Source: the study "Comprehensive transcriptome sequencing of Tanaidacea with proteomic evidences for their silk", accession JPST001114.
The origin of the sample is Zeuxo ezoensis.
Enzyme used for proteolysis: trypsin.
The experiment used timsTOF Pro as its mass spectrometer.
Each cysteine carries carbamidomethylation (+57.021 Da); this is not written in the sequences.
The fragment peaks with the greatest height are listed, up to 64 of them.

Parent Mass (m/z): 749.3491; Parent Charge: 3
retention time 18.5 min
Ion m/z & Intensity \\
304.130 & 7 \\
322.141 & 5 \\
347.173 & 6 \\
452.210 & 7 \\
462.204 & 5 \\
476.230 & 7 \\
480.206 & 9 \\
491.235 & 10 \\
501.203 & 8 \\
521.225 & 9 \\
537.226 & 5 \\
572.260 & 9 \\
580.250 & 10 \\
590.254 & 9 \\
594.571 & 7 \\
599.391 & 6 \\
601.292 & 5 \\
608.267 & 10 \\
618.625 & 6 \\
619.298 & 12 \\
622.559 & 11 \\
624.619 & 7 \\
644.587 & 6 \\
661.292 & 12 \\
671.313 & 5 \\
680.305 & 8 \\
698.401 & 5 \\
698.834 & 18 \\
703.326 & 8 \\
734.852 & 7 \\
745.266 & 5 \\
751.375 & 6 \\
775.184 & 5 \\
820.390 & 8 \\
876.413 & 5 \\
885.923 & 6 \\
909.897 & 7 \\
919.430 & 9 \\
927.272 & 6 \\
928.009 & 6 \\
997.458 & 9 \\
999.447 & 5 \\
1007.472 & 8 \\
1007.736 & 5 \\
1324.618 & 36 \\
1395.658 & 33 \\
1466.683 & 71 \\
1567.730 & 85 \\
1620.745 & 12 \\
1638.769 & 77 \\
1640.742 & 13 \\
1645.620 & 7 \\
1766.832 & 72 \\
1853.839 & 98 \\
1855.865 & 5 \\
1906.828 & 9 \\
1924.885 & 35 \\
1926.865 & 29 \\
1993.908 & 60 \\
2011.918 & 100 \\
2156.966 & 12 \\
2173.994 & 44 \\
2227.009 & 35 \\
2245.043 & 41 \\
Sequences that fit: {"AYSASQATAASNAASSSRSASGSR": "highly likely, 90%"}
Modified residues: none; Monoisotopic mass: 2245.0319 Da; Precursor error: -2.9 ppm; Share of listed intensity explained: 66%; Cleavages seen: 11 of 23; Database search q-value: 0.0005; Measured neutral mass: 2245.025 Da
Fragment annotation: 304.130 [b3-H2O] | 322.141 [b3] | 452.210 [a5] | 462.204 [b5-H2O] | 480.206 [b5] | 491.235 [y10(2+)] | 590.254 [b6-H2O] | 608.267 [b6] | 619.298 [y13(2+)] | 661.292 [b7-H2O] | 671.313 [y22(3+)] | 876.413 [y9-H2O] | 997.458 [y22-H2O(2+)] | 1324.618 [y14] | 1395.658 [y15] | 1466.683 [y16] | 1567.730 [y17] | 1620.745 [y18-H2O] | 1638.769 [y18] | 1766.832 [y19] | 1853.839 [y20] | 1924.885 [y21] | 1993.908 [y22-H2O] | 2011.918 [y22] | 2156.966 [y23-H2O]